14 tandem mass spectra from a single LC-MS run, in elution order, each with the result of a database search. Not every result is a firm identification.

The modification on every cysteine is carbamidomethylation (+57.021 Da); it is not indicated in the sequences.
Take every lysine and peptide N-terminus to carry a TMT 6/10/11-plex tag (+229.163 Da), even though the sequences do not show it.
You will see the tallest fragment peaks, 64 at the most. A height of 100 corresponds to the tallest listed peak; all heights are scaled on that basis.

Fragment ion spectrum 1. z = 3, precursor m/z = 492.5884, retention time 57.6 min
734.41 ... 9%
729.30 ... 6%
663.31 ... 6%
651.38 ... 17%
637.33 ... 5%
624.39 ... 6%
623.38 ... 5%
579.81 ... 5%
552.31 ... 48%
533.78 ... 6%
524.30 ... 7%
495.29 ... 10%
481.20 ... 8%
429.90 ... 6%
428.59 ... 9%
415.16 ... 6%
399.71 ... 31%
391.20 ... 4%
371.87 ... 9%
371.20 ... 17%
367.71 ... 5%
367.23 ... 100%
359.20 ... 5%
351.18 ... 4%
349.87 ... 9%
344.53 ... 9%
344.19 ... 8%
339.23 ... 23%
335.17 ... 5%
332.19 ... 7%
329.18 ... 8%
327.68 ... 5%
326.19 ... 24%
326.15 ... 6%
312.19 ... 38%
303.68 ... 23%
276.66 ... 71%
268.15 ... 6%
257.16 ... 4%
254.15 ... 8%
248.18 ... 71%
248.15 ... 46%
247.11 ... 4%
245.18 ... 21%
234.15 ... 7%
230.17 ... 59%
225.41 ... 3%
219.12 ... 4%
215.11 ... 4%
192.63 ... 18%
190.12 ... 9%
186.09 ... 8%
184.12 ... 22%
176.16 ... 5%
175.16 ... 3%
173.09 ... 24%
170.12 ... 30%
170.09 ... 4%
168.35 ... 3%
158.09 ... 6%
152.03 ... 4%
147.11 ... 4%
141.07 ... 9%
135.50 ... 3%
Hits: no reliable match

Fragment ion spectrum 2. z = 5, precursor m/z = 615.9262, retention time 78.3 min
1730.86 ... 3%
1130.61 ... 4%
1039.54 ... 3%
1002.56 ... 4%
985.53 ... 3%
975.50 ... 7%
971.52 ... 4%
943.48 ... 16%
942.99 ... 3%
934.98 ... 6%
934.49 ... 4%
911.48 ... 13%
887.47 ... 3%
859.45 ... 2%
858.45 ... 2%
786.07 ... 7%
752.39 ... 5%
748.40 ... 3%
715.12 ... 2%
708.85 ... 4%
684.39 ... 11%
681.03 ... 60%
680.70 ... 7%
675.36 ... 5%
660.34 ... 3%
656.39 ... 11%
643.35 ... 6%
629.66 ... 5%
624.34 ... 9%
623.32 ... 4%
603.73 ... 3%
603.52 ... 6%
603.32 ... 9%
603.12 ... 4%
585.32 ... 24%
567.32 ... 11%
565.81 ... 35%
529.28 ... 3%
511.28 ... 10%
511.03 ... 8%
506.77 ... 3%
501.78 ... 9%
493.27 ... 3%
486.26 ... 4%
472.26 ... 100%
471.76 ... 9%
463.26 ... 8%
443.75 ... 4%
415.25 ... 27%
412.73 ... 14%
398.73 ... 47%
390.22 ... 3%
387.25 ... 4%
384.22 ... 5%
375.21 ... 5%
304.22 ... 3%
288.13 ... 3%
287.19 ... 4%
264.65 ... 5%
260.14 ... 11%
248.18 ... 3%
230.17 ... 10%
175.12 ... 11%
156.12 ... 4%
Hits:
1. GQP(+15.99)GVM(+15.99)GFP(+15.99)GPKGNDGAP(+15.99)GKNGER, probability 0.65
2. GQP(+15.99)GVMGFP(+15.99)GP(+15.99)KGNDGAP(+15.99)GKNGER, probability 0.05
The doubt is over which residue is modified.
Explained peaks for the leading candidate: y16 3+ (681.03), y9 2+ (565.81), b2 (415.25), b4 (585.32), b5 (684.39), a5 (656.39), y1 (175.12), intact tag (230.17), b3-NH3 (511.28), y14 3+ (624.34), y7 2+ (501.78), p-CH4SO 5+ M+1 (603.32), p-CH4SO 5+ M+2 (603.52), y15 3+ (643.35), y10 2+ (623.32), a2 (387.25), p-CH4SO 5+ (603.12), y12 2+ (708.85), y7 (1002.56), b8-CH4SO (971.52), y9 (1130.61), b1 (287.19), p-CH4SO 5+ M+3 (603.73), y7-NH3 2+ (493.27), y7-NH3 (985.53)

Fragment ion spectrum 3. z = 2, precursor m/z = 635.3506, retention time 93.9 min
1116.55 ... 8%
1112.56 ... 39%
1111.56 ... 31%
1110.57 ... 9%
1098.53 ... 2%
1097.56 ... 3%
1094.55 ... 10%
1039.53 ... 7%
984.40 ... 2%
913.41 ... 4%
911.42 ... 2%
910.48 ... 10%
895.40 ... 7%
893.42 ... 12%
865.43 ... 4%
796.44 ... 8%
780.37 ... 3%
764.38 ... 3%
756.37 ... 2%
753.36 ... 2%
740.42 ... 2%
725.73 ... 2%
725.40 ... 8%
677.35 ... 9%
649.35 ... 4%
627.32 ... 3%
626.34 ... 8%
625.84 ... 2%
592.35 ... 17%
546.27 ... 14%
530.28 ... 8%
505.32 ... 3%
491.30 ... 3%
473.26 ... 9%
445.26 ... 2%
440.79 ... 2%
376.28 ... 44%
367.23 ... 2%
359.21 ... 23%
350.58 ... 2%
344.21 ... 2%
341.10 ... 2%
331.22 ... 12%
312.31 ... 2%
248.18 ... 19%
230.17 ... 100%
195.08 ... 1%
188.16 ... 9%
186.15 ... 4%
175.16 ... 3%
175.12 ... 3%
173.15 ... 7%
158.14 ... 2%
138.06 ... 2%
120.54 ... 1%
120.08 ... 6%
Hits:
1. ENGFSEK selected as M+1, probability 0.99
Molecular formula: C50[13C]8H91N11[15N]2O18
Theoretical neutral mass: 1267.6814 Da
Protein: Focadhesin (FOCAD, Q5VW36)
Residues whose order the peaks leave open: none
Explained peaks: intact tag (230.17), y1 (376.28), b1 (359.21), y3 (592.35), b6 (893.42), a1 (331.22), y6 (910.48), b4 (677.35), b2 (473.26), y5 (796.44), b3 (530.28), p-NH3 2+ (626.34), imm(F) (120.08), a4 (649.35), y2 (505.32), b5 (764.38), a2 (445.26), p-H2O 2+ (625.84)

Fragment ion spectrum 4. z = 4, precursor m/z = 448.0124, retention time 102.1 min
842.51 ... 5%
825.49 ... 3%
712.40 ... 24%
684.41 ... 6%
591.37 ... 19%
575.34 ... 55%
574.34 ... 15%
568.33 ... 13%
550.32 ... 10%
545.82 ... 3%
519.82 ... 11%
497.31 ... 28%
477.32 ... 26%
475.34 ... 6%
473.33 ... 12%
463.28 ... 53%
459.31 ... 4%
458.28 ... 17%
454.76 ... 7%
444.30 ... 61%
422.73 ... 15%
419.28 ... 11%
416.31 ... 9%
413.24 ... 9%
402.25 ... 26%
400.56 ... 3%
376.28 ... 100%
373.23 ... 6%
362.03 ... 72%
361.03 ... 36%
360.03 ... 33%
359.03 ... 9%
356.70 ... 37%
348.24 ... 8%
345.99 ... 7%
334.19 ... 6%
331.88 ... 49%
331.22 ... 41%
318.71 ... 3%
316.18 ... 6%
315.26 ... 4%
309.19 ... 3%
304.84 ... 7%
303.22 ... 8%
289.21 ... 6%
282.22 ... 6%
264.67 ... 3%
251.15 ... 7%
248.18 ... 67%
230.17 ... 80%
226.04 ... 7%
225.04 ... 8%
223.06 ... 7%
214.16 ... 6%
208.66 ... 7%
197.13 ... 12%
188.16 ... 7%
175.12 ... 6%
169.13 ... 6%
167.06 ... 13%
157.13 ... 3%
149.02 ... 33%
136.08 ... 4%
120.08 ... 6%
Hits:
1. TIMHLM(+15.99)INNVK selected as M+1, probability 0.98
Molecular formula: C73[13C]8H140N18[15N]2O20S2
Theoretical neutral mass: 1787.0203 Da
Protein: Dynamin-3 (DNM3, Q9UQ16)
Residues whose order the peaks leave open: M6-N9
Explained peaks: y1 (376.28), intact tag (230.17), b2 (444.30), b3 (575.34), b1 (331.22), b4 2+ (356.70), b4 (712.40), b5 2+ (413.24), a2 (416.31), a1 (303.22), a4 (684.41), y2 (475.34), b5 (825.49)

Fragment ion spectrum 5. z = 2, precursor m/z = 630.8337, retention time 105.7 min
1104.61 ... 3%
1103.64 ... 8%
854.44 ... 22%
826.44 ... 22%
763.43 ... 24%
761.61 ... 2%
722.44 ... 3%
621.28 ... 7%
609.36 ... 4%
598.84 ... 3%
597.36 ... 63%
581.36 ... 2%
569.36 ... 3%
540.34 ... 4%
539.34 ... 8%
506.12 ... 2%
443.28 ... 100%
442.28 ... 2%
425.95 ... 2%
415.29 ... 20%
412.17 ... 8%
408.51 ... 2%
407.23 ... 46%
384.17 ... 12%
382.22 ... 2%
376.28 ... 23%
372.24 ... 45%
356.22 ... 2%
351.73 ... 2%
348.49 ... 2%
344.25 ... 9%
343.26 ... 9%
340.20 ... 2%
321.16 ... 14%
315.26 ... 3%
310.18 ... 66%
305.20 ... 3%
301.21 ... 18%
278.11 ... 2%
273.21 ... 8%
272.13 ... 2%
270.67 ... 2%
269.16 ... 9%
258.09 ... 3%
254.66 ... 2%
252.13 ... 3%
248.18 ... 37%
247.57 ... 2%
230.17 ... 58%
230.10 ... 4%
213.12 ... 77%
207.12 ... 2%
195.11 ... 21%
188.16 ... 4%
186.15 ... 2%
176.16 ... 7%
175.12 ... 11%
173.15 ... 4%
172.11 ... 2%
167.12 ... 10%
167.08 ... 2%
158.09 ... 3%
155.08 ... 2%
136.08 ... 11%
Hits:
1. AAAPGPCPPPP, probability 0.99
Molecular formula: C54[13C]4H90N13[15N]O15S
Theoretical neutral mass: 1259.6535 Da
Protein: Transmembrane glycoprotein NMB (GPNMB, Q14956)
Residues whose order the peaks leave open: P6-C7
Explained peaks: b3 (443.28), y2 (213.12), y3 (310.18), b5 (597.36), intact tag (230.17), y4 (407.23), b2 (372.24), b7 (854.44), a7 (826.44), y2-H2O (195.11), a3 (415.29), b1 (301.21), a2 (344.25), int PGPC (412.17), a1 (273.21), int PC-CO (230.10), b4 (540.34), int PGP (252.13), a5 (569.36), int PC (258.09), int PG (155.08)

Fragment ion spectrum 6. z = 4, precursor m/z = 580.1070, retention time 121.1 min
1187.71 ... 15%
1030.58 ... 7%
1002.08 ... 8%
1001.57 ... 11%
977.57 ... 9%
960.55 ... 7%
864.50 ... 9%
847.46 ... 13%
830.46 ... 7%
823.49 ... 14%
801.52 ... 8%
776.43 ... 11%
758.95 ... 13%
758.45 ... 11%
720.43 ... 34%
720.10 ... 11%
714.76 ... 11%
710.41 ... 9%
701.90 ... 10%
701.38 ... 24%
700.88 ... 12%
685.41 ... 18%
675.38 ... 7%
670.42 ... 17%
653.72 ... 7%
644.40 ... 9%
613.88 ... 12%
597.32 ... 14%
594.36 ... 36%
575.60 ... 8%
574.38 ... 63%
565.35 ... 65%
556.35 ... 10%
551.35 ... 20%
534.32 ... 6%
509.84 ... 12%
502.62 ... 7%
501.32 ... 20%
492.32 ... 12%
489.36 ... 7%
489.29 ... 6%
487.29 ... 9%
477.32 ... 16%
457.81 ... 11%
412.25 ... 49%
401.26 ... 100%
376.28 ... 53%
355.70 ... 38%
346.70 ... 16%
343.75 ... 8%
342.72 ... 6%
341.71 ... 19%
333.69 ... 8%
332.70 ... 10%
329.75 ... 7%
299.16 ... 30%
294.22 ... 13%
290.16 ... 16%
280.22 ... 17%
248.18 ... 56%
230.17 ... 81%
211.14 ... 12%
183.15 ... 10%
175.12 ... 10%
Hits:
1. KVDLSQPLIATCRK selected as M+1, probability 0.99
Molecular formula: C94[13C]12H185N24[15N]3O27S
Theoretical neutral mass: 2315.3968 Da
Protein: Thiosulfate sulfurtransferase (TST, Q16762)
Residues whose order the peaks leave open: A10-R13
Explained peaks: b3 2+ (401.26), intact tag (230.17), b6 2+ (565.35), y1 (376.28), y8 2+ (594.36), b5 2+ (501.32), b8 2+ (670.42), y8 (1187.71), y11 2+ M+1 (758.95), y5-NH3 (847.46), b1 2+ (294.22), b7 2+ (613.88), b5-H2O 2+ (492.32), b4 2+ (457.81), y4-NH3 (776.43), y11 2+ (758.45), y10 2+ (701.90), b6-H2O 2+ (556.35), y5 (864.50), y6 (977.57), b3 (801.52), b2 2+ (343.75), p-NH3 4+ (575.60), y3-NH3 (675.38), y6-NH3 (960.55), y6 2+ (489.29)

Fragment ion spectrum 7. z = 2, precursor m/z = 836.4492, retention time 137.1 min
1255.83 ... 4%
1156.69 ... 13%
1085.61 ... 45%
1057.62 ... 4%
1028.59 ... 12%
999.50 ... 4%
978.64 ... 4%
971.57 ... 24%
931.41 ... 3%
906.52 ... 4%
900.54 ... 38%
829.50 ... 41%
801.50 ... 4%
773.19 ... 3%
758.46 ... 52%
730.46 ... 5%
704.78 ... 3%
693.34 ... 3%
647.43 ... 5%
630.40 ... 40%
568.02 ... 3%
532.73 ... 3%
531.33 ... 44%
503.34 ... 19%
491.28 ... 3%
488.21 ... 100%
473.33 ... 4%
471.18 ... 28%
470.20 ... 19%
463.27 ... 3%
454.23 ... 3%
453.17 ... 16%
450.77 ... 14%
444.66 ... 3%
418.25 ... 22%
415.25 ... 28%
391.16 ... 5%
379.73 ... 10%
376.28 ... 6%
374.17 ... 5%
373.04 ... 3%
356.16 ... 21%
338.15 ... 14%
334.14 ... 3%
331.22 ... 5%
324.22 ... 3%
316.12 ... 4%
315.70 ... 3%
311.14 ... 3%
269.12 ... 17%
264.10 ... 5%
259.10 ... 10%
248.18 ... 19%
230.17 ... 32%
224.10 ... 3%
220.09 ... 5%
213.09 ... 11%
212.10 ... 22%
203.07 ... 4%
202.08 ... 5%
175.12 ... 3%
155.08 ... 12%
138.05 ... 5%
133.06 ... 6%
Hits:
1. TSIVQAAAGGVPGGGSN, probability 0.99
Molecular formula: C67[13C]4H119N20[15N]O25
Theoretical neutral mass: 1670.8791 Da
Protein: PDZ and LIM domain protein 7 (PDLIM7, Q9NR12)
Residues whose order the peaks leave open: none
Explained peaks: y6 (488.21), b5 (758.46), b10 (1085.61), b3 (531.33), b6 (829.50), b4 (630.40), b7 (900.54), intact tag (230.17), y6-NH3 (471.18), b8 (971.57), b2 (418.25), int PGG (212.10), int PGGGS (356.16), a3 (503.34), y6-H2O (470.20), int PGGG (269.12), int PG (155.08), b9 (1028.59), y3-H2O (259.10), y1 (133.06), a5 (730.46), y2-H2O (202.08), y2 (220.09), y5 (391.16), b1 (331.22), a10 (1057.62), a6 (801.50), y2-NH3 (203.07), y4-H2O (316.12), y4 (334.14)

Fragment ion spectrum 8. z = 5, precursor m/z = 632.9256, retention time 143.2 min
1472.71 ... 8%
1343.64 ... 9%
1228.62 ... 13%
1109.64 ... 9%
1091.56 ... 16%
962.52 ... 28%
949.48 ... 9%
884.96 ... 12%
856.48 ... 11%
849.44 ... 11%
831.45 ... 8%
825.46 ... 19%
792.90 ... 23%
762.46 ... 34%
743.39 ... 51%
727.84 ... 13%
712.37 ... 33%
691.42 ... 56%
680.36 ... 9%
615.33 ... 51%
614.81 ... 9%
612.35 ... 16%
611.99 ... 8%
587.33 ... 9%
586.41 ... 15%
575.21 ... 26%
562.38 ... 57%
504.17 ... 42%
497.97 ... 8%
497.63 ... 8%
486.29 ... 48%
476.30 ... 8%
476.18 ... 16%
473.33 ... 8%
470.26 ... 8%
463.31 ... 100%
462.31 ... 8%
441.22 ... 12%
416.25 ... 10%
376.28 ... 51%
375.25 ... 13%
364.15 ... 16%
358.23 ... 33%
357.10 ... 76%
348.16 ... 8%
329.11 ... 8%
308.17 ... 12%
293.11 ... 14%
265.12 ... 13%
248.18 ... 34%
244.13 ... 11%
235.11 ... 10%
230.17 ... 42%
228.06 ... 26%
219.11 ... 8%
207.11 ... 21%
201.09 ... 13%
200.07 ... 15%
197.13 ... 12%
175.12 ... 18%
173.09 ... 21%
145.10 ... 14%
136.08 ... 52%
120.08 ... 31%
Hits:
1. QQEQLTAAYEALLQDHEHLGTLHER selected as M+1, probability 0.99
Molecular formula: C134[13C]4H216N39[15N]O45
Theoretical neutral mass: 3158.5948 Da
Protein: Protein Daple (CCDC88C, Q9P219)
Residues whose order the peaks leave open: T6-Y9, L13-Q14, G20-L22, H23-E24
Explained peaks: imm(Y) (136.08), b4 (743.39), b3 (615.33), b2 (486.29), intact tag (230.17), y6 (712.37), b1 (358.23), y8 (962.52), y13 2+ (792.90), y7 (825.46), y1 (175.12), y9 (1091.56), int AYE (364.15), y12-NH3 2+ (727.84), y10 (1228.62), int HLG (308.17), y15 2+ (884.96), y3 (441.22), b5 (856.48), y14 2+ (849.44), int TAA (244.13), a3 (587.33), y11 (1343.64), y10 2+ (614.81), y16 2+ (949.48), int LLQD (470.26)

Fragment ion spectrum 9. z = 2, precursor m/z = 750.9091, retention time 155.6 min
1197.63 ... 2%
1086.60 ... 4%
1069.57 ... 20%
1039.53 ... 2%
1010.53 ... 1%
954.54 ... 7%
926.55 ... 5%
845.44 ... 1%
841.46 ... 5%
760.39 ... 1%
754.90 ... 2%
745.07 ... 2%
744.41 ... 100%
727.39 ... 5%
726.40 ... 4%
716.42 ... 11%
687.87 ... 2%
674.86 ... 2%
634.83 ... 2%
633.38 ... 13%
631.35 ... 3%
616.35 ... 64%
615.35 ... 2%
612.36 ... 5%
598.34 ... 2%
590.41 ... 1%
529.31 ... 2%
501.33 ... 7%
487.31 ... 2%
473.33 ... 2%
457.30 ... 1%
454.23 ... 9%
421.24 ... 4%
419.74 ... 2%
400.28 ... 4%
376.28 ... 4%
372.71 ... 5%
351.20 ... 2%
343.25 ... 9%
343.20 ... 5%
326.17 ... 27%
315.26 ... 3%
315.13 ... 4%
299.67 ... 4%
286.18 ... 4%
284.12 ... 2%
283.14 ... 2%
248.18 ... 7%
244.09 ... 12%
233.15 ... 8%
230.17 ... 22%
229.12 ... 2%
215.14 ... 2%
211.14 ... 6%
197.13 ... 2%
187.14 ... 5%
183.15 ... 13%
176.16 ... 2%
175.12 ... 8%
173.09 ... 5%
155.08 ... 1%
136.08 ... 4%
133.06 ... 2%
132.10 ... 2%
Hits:
1. LGTDQPLDQATI, probability 0.99
Molecular formula: C62[13C]4H110N15[15N]O23
Theoretical neutral mass: 1499.8034 Da
Protein: Calponin-1 (CNN1, P51911)
Residues whose order the peaks leave open: none
Explained peaks: b5 (744.41), b4 (616.35), int PLD (326.17), intact tag (230.17), b8 (1069.57), int PL-CO (183.15), int DQ (244.09), a5 (716.42), b1 (343.25), int DQPL (454.23), y2 (233.15), b7 (954.54), b3 (501.33), int PL (211.14), int AT (173.09), b5-NH3 (727.39), a7 (926.55), b6 (841.46), b5-H2O (726.40), y3-H2O (286.18), int DQA (315.13), b2 (400.28), a1 (315.26), y2-H2O (215.14), b9 (1197.63), y1 (132.10), int LD (229.12), b4-H2O (598.34), a3 (473.33), int AT-H2O (155.08)

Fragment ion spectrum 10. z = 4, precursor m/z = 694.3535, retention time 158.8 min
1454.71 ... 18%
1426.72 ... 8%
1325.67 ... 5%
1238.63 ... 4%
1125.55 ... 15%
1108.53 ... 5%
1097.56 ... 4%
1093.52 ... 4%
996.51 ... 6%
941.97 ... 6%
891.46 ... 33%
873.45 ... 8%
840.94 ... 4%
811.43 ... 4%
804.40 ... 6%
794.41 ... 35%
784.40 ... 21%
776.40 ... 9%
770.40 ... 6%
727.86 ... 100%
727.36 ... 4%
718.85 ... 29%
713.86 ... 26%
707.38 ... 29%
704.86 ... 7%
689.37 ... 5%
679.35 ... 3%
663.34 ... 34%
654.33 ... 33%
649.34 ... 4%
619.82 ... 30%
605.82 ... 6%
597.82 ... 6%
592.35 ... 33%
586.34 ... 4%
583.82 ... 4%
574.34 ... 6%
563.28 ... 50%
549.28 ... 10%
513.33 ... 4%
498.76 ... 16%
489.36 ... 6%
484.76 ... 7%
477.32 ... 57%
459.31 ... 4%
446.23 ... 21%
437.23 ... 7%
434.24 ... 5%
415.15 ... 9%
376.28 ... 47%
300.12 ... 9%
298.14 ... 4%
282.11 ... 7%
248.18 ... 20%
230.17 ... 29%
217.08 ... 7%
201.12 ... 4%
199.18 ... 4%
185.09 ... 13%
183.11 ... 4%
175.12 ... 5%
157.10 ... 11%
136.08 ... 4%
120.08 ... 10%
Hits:
1. RGYFNEELSEILSDPSDDTK selected as M+1, probability 0.99
Molecular formula: C115[13C]8H191N27[15N]2O43
Theoretical neutral mass: 2772.3860 Da
Protein: Desmoplakin (DSP, P15924)
Residues whose order the peaks leave open: R1-N5, S13-D14
Explained peaks: b10 2+ (727.86), y2 (477.32), b7 2+ (563.28), y1 (376.28), y5 (794.41), b9 2+ (663.34), b9-H2O 2+ (654.33), y6 (891.46), y3 (592.35), b8 2+ (619.82), b10-H2O 2+ (718.85), intact tag (230.17), y4 (707.38), y6 2+ (446.23), b11 2+ (784.40), b10 (1454.71), b6 2+ (498.76), b7 (1125.55), int PS (185.09), int PS-CO (157.10), imm(F) (120.08), int DPSD (415.15), y5-H2O (776.40), int SDP (300.12), a10 (1426.72), y6-H2O (873.45), int SE (217.08), int SDP-H2O (282.11), y6-H2O 2+ (437.23), b6 (996.51), b14 2+ (941.97), y3-H2O (574.34), y4-H2O (689.37), b7-NH3 (1108.53), b5 2+ (434.24), b9 (1325.67), imm(Y) (136.08), y8 (1093.52), int LS (201.12), b12 2+ (840.94), b8 (1238.63), a7 (1097.56), y2-H2O (459.31), int LS-H2O (183.11)

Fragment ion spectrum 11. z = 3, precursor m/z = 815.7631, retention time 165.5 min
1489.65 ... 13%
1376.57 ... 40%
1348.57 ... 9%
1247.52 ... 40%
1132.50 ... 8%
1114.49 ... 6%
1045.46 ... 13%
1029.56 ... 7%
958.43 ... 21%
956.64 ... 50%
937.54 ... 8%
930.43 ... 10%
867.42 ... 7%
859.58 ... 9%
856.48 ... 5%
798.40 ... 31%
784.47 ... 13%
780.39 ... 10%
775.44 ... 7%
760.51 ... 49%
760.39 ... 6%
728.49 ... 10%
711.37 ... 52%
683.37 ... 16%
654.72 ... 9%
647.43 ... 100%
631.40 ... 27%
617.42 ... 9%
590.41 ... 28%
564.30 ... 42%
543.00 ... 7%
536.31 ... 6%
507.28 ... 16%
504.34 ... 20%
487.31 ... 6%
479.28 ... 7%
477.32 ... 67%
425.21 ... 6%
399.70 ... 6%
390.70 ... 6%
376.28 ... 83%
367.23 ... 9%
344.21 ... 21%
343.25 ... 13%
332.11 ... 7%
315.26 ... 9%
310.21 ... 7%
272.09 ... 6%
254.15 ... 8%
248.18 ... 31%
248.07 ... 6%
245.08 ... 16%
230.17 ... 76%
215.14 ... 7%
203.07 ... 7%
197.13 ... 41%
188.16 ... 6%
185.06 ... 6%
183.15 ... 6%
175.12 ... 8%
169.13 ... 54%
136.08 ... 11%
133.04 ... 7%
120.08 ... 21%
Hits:
1. NYGFSCSSDELPVLGLTK, probability 0.99
Molecular formula: C103[13C]8H175N23[15N]2O34S
Theoretical neutral mass: 2444.2663 Da
Protein: Galectin-3-binding protein (LGALS3BP, Q08380)
Residues whose order the peaks leave open: none
Explained peaks: y4 (647.43), y1 (376.28), intact tag (230.17), y2 (477.32), int PV-CO (169.13), b4 (711.37), y7 (956.64), y5 (760.51), b3 (564.30), int PV (197.13), b10 (1376.57), b9 (1247.52), b5 (798.40), y3 (590.41), imm(F) (120.08), b6 (958.43), b1 (344.21), b2 (507.28), int DE (245.08), a4 (683.37), b7 (1045.46), b11 (1489.65), imm(Y) (136.08), a6 (930.43), b5-H2O (780.39), int PVLG (367.23), a10 (1348.57), y6 (859.58), b8 (1132.50), imm(C(cam)) (133.04), a2 (479.28), int SD (203.07), int LPV (310.21), int SDE (332.11), int LT (215.14), int SD-H2O (185.06), a3 (536.31), b8-H2O (1114.49), int SC (248.07)

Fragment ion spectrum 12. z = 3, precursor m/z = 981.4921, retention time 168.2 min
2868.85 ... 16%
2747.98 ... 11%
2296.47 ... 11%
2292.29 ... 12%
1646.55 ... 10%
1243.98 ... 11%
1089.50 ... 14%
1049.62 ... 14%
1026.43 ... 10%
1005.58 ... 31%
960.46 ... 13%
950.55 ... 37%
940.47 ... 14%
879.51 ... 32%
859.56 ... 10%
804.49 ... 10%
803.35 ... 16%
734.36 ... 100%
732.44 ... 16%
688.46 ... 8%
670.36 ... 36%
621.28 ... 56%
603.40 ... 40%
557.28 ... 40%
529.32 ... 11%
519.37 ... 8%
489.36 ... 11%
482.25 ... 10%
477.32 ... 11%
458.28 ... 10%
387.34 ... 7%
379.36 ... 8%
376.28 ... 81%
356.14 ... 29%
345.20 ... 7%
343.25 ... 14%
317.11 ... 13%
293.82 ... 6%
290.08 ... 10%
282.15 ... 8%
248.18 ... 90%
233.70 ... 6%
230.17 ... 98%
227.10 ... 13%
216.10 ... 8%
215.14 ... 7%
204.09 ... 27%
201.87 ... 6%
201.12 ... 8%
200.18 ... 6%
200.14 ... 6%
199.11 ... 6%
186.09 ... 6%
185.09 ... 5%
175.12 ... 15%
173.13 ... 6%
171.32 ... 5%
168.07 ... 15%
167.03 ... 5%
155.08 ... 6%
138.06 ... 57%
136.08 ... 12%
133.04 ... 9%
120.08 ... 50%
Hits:
1. M(+15.99)EDIPEECENISSLVAFENLK selected as M+1, probability 0.99
Molecular formula: C121[13C]8H207N27[15N]2O44S2
Theoretical neutral mass: 2940.4502 Da
Protein: Protein mono-ADP-ribosyltransferase PARP14 (PARP14, Q460N5)
Residues whose order the peaks leave open: M1-D3, P5-E6, C8-L14
Explained peaks: b4 (734.36), intact tag (230.17), y1 (376.28), b3 (621.28), imm(F) (120.08), b3-CH4SO (557.28), y3 (603.40), y6 (950.55), b4-CH4SO (670.36), y5 (879.51), int PEE (356.14), y4 (732.44), y7 (1049.62), b7 (1089.50), b6 (960.46), y2 (489.36), imm(C(cam)) (133.04)

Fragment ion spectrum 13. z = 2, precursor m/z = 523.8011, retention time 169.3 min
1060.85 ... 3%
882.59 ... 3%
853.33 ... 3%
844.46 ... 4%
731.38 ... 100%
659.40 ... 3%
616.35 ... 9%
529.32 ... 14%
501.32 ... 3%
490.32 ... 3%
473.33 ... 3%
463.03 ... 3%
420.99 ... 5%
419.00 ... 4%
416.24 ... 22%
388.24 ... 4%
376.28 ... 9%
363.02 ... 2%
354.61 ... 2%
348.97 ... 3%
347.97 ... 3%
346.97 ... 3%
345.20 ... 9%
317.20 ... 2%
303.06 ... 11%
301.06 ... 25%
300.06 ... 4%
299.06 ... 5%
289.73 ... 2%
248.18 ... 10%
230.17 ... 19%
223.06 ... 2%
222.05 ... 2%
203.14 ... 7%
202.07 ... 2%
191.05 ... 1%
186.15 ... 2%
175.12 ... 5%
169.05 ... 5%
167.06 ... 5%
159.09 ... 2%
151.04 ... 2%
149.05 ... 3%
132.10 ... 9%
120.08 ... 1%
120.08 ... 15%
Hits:
1. DALSDLAL, probability 0.99
Molecular formula: C43[13C]4H80N9[15N]O16
Theoretical neutral mass: 1045.5858 Da
Protein: T-complex protein 1 subunit delta (CCT4, P50991)
Residues whose order the peaks leave open: none
Explained peaks: b5 (731.38), b2 (416.24), intact tag (230.17), b3 (529.32), b1 (345.20), y1 (132.10), b4 (616.35), y2 (203.14), b6 (844.46), a2 (388.24), a3 (501.32), a1 (317.20)

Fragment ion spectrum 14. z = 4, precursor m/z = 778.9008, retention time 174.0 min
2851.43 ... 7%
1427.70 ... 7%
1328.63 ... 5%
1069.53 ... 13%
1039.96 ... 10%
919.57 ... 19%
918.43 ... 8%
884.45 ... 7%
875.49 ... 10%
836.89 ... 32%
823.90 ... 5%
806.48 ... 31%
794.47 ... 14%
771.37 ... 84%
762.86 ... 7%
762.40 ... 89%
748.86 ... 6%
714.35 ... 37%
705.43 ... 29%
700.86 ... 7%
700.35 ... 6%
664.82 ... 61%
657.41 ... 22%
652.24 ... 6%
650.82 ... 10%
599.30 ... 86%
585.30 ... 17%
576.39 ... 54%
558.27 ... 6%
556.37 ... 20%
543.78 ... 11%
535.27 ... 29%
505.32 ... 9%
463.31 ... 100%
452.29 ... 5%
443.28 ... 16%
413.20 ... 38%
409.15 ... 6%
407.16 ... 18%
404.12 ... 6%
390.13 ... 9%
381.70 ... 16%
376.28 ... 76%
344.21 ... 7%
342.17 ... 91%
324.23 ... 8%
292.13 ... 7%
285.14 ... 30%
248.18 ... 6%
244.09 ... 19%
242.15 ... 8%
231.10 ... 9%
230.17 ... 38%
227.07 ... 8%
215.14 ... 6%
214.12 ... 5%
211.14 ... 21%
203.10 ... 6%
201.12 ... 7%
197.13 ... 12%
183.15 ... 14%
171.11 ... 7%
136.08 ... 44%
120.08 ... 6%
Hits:
1. NVLTHCDQMVNMYQDILTELSK selected as M+2, probability 0.99
Molecular formula: C128[13C]8H222N32[15N]2O42S3
Theoretical neutral mass: 3109.5652 Da
Protein: Inositol polyphosphate 4-phosphatase type II (INPP4B, O15327)
Residues whose order the peaks leave open: C6-D7, Q14-D15
Explained peaks: y2 (463.31), b8 2+ (599.30), b11 2+ (771.37), y1 (376.28), b9 2+ (664.82), y3 (576.39), imm(Y) (136.08), intact tag (230.17), b10 2+ (714.35), b12 2+ (836.89), y5 (806.48), y4 (705.43), b7 2+ (535.27), b4 (657.41), b3 (556.37), y6 (919.57), int DQ (244.09), int YQD (407.16), b2 (443.28), b5 (794.47), b7 (1069.53), int LT-H2O (197.13), b15 2+ (1039.96), int TE (231.10), b13 2+ (918.43), b1 (344.21), b11-NH3 2+ (762.86), b10 (1427.70), int YQ (292.13), int LS (201.12), int CDQ (404.12), int LT (215.14), int TE-CO (203.10), int NMY (409.15), b9 (1328.63), int VN (214.12)

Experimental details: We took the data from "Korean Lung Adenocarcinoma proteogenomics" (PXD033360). The material is from Homo sapiens. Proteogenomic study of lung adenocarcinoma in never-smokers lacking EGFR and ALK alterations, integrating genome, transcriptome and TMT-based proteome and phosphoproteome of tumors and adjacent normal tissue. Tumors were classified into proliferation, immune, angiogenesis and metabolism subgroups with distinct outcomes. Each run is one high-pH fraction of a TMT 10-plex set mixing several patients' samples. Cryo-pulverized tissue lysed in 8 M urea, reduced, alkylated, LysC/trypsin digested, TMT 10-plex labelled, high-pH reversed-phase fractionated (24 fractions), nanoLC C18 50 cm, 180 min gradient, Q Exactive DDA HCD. Cleaved with trypsin. The fragmentation method was HCD, and the measurements were made on Q Exactive.